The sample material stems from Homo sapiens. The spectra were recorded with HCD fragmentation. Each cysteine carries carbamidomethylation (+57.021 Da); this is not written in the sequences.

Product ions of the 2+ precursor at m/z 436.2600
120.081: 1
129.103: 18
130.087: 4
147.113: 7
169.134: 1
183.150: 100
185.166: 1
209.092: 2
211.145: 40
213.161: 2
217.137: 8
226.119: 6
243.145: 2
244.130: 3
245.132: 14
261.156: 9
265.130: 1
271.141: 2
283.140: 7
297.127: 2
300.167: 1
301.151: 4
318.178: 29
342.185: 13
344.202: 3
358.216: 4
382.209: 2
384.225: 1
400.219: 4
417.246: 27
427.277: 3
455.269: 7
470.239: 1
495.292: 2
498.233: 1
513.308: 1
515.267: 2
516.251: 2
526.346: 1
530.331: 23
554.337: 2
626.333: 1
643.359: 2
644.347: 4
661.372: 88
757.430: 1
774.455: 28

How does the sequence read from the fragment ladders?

Precursor neutral mass is 870.505 Da (m/z 436.2600, charge state 2+).

Take water plus a proton (19.018) as the start and read the y series from the C-terminus:
y1 147.113: +128.095 = K
y2 261.156: +114.043 = N
y3 318.178: +57.022 = G
y4 417.246: +99.068 = V
y5 530.331: +113.085 = L/I
y6 661.372: +131.041 = M
y7 774.455: +113.083 = L/I
Gap from the last y ion to MH+: 97.06 = P

b-ion series, N-terminus onward, starting at 1.007 (a proton):
b2 211.145: +210.138 = a gap (could be L/I + P, in either order)
b3 342.185: +131.040 = M
b4 455.269: +113.084 = L/I
b5 554.337: +99.068 = V
From: last b ion; to: whole peptide (MH+ - H2O); difference: 299.17 = a gap (could be L/I + W, in either order)

PIMLVGNK, calculated mass 870.500 Da, is the peptide that was matched. Note that the steps do not separate L from I.

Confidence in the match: confident
Labelled peaks:
129.103  y1-H2O
130.087  y1-NH3
147.113  y1
183.150  a2
185.166  int. LV-CO
211.145  b2
213.161  int. LV
217.137  int. IM-CO
243.145  y2-H2O
244.130  y2-NH3
245.132  int. IM
261.156  y2
271.141  int. VGN
300.167  y3-H2O
301.151  y3-NH3
318.178  y3
342.185  b3
344.202  int. MLV
358.216  int. IML
384.225  int. LVGN
400.219  y4-NH3
417.246  y4
427.277  a4
455.269  b4
513.308  y5-NH3
526.346  a5
530.331  y5
554.337  b5
644.347  y6-NH3
661.372  y6
757.430  y7-NH3
774.455  y7